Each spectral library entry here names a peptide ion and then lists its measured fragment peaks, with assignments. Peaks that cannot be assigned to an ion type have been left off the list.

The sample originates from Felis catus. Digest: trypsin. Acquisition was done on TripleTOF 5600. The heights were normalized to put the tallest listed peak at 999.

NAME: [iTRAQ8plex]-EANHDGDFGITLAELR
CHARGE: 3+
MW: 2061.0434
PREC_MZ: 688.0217
| Mass | Rel. Int. | Ion |
| ----- | ----- | ----- |
| 110.0715 | 999 | imm(H) |
| 175.1208 | 456 | y1 |
| 215.1396 | 155 | internal IT |
| 271.1761 | 155 | y2-NH3 |
| 272.1595 | 131 | internal GIT |
| 288.2061 | 590 | y2 |
| 434.2511 | 720 | b1 |
| 488.2867 | 263 | y4 |
| 505.2880 | 370 | b2 |
| 513.7230 | 178 | b7-NH3 2+ |
| 583.3590 | 190 | y5-H2O |
| 601.3621 | 178 | y5 |
| 619.3271 | 807 | b3 |
| 702.4173 | 697 | y6 |
| 756.3859 | 396 | b4 |
| 815.5009 | 272 | y7 |
| 854.3903 | 178 | b5-NH3 |
| 871.4147 | 333 | b5 |
| 872.5286 | 478 | y8 |
| 928.4321 | 143 | b6 |
| 1019.5723 | 357 | y9 |
| 1043.4718 | 407 | b7 |
| 1134.6245 | 233 | y10 |
| 1247.5582 | 350 | b9 |
| 1306.6744 | 418 | y12 |
Estimated confidence: very high, 99%

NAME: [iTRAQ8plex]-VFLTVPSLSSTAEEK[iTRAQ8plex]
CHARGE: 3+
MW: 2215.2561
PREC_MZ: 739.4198
| Mass | Rel. Int. | Ion |
| ----- | ----- | ----- |
| 298.1773 | 79 | internal TVP |
| 385.2089 | 79 | internal TVPS |
| 404.2752 | 999 | b1 |
| 551.3563 | 238 | b2 |
| 580.3635 | 98 | y2 |
| 664.4349 | 324 | b3 |
| 691.3961 | 106 | y3-H2O |
| 709.4122 | 194 | y3 |
| 747.4667 | 88 | b4-H2O |
| 765.4694 | 300 | b4 |
| 780.4365 | 186 | y4 |
| 836.5586 | 97 | a5 |
| 846.5266 | 261 | b5-H2O |
| 864.5521 | 286 | b5 |
| 881.4818 | 96 | y5 |
| 968.5157 | 75 | y6 |
Estimated confidence: very high, 99%

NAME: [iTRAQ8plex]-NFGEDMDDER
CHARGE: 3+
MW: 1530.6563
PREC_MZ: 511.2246
| Mass | Rel. Int. | Ion |
| ----- | ----- | ----- |
| 102.0551 | 39 | imm(E) |
| 158.0921 | 33 | y1-NH3 |
| 175.1180 | 173 | y1 |
| 187.0726 | 58 | internal GE |
| 286.1529 | 52 | y2-H2O |
| 287.1335 | 42 | y2-NH3 |
| 304.1609 | 460 | y2 |
| 305.2098 | 124 | cleaved tag |
| 402.1573 | 55 | y3-NH3 |
| 419.1870 | 84 | y3 |
| 419.2522 | 999 | b1 |
| 534.2122 | 86 | y4 |
| 566.3215 | 55 | b2 |
| 606.3188 | 58 | b3-NH3 |
| 623.3568 | 83 | b3 |
| 665.2616 | 70 | y5 |
| 752.3900 | 34 | b4 |
| 780.2942 | 85 | y6 |
| 867.4127 | 39 | b5 |
| 966.3450 | 49 | y8 |
Estimated confidence: very high, 99%

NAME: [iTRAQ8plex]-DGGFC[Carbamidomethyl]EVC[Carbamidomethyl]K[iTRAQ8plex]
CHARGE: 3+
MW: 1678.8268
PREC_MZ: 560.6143
| Mass | Rel. Int. | Ion |
| ----- | ----- | ----- |
| 133.0436 | 346 | imm(C(cam)) |
| 420.2386 | 738 | b1 |
| 534.2854 | 853 | b3 |
| 611.3431 | 999 | y2 |
| 681.3604 | 857 | b4 |
| 710.4128 | 154 | y3 |
| 952.4053 | 77 | b6-H2O |
| 1069.4869 | 115 | b7 |
Estimated confidence: very high, 98%

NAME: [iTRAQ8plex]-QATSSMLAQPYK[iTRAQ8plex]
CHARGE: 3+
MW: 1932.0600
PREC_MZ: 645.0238
| Mass | Rel. Int. | Ion |
| ----- | ----- | ----- |
| 104.0537 | 65 | imm(M) |
| 136.0772 | 125 | imm(Y) |
| 305.2143 | 129 | cleaved tag |
| 356.2211 | 70 | y3 2+ |
| 405.2767 | 57 | a1 |
| 433.2725 | 515 | b1 |
| 451.3140 | 628 | y1 |
| 504.3082 | 353 | b2 |
| 587.3429 | 55 | b3-H2O |
| 605.3561 | 76 | b3 |
| 614.3876 | 247 | y2 |
| 674.3763 | 231 | b4-H2O |
| 692.3915 | 181 | b4 |
| 711.4346 | 999 | y3 |
| 761.4192 | 89 | b5-H2O |
| 779.4169 | 837 | b5 |
| 821.4857 | 81 | y4-H2O |
| 822.4661 | 119 | y4-NH3 |
| 882.4703 | 155 | a6 |
| 892.4537 | 305 | b6-H2O |
| 910.4509 | 573 | b6 |
| 910.5212 | 60 | y5 |
| 1023.5482 | 185 | b7 |
| 1094.5939 | 69 | b8 |
Estimated confidence: very high, 99%